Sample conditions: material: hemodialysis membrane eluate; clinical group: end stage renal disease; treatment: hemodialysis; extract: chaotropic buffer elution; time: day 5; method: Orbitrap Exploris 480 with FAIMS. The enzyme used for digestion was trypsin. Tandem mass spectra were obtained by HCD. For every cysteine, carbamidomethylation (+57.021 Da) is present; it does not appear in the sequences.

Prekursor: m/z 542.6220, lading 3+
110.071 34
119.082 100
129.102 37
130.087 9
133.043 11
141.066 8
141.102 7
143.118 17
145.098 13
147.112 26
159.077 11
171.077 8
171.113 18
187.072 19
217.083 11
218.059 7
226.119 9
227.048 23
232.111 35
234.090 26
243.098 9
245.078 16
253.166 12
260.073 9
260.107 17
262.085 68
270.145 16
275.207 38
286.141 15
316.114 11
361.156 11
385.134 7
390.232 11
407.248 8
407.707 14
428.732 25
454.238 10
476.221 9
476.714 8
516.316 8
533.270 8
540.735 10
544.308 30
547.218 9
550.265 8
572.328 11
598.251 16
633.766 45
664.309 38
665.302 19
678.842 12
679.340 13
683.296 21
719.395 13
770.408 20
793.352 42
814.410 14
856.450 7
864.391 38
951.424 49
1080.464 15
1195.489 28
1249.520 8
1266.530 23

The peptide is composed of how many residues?
It contains 13 residues.

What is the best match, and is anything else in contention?
IRHHPEHFSGRPR
Estimated probability: 0.99

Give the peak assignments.
Imm-H at 110.071, b2-NH3 at 253.166, b3-NH3 at 390.232, b3 at 407.248, y7^2+ at 428.732, b7^2+ at 454.238, a4 at 516.316, y9-NH3^2+ at 533.270, b4 at 544.308, y5 at 572.328, y11^2+ at 678.842, y11^2+ 13C at 679.340, y6 at 719.395, b6 at 770.408, y7 at 856.450

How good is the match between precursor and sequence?
Taking 542.6222 as the calculated m/z, the error equals -0.3 ppm.

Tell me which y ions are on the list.
y5, y6, y7 and y11.

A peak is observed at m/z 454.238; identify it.
Assignment for m/z 454.238: b7^2+, i.e. the first 7 residues (IRHHPEH), charge 2+.